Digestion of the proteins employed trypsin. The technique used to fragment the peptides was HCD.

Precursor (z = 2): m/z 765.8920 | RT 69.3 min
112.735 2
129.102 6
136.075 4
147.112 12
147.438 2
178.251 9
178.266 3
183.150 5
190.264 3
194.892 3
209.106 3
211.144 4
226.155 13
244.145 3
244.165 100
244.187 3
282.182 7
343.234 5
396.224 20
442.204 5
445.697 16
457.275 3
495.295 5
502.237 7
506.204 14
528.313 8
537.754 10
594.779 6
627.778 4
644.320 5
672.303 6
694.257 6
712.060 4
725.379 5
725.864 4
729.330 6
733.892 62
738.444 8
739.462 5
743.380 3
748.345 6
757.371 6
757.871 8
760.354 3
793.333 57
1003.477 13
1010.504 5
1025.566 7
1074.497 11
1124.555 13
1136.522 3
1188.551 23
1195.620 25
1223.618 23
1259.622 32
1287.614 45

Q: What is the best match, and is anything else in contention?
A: RSM[Oxidation]DGMVPIANVPK
Probability correct: 99%
Alternatives: nothing close

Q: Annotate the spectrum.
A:
y(1)+ +K: 147.112
y(2)+ +P: 244.165
y(3)+ +V: 343.234
y(4)+ +N: 457.275
y(5)+ +A: 528.313
y(7)+ +PI: 738.444
y(10)+ +GMV: 1025.566
b(2)+ +RS: 244.145
b(4)+ +M[Oxidation]D: 506.204
b(6)+ +GM: 694.257
b(7)+ +V: 793.333
b(8)++ +P: 445.697
b(9)+ +I: 1003.477
b(9)++: 502.237
b(10)+ +A: 1074.497
b(10)++: 537.754
b(11)+ +N: 1188.551
b(11)++: 594.779
b(12)+ +V: 1287.614
b(12)++: 644.320
y(1)-H2O+: 129.102
y(2)-H2O+: 226.155
b(4)-CH4SO+: 442.204
b(7)-CH4SO+: 729.330
b(10)-CH4SO+: 1010.504
b(11)-CH4SO+: 1124.555
b(12)-CH4SO+: 1223.618
a(12)+: 1259.622
precursor-CH4SO++: 733.892
precursor-NH3++: 757.371
PI-CO internal: 183.150
PI internal: 211.144
PIA internal: 282.182
PIAN internal: 396.224
PIANV internal: 495.295
precursor-NH3++ 13C: 757.871

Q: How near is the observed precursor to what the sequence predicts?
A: m/z (calc) = 765.8920; error = 0.0 ppm.

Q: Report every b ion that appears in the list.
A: b2, b4, b6, b7, b8, b9, b10, b11 and b12.

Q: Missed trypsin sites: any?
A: The peptide has 1, after R1.